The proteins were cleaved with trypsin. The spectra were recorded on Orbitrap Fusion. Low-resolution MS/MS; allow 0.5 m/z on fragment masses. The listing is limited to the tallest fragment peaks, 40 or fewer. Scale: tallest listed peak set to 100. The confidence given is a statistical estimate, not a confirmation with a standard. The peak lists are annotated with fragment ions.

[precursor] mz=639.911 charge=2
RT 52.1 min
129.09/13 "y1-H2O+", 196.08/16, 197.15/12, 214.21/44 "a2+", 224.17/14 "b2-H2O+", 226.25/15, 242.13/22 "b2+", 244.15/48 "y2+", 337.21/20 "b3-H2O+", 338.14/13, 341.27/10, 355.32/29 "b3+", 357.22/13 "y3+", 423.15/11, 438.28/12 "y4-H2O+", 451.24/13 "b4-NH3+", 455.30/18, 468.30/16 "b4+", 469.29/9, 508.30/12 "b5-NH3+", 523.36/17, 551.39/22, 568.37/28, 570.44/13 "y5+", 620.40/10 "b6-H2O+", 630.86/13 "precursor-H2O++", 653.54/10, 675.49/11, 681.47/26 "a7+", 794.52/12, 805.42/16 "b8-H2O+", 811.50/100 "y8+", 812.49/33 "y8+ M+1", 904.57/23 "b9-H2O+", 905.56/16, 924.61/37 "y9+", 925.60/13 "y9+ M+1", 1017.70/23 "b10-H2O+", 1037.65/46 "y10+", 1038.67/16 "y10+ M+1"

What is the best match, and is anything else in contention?
QILIGLANVLPK
Conf.: secure

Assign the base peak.
m/z: 811.50 | Ion: y8+ | Description: the last 8 residues (GLANVLPK), charge 1+